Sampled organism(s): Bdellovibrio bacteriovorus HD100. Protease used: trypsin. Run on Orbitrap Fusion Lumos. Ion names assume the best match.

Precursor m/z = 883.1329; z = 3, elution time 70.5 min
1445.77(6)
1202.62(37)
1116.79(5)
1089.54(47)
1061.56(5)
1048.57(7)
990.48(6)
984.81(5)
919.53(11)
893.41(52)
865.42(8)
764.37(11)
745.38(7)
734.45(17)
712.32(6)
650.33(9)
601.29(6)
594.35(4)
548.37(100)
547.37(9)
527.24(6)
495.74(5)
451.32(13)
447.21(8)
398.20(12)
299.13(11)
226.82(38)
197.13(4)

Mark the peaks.
548.37 = y2+, 893.41 = b5+, 1089.54 = b7+, 1202.62 = b8+, 734.45 = y3+, 451.32 = y1+, 398.20 = int. PSNV, 764.37 = b4+, 299.13 = int. PSN, 919.53 = y5+, 650.33 = b3+, 865.42 = a5+, 1048.57 = y6+, 1445.77 = y10+, 990.48 = b6+, 527.24 = int. PSNVE, 197.13 = int. PV

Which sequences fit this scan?
[TMTpro]-ESENEPVIPSNVEGQWPK[TMTpro]
Probability correct: 99%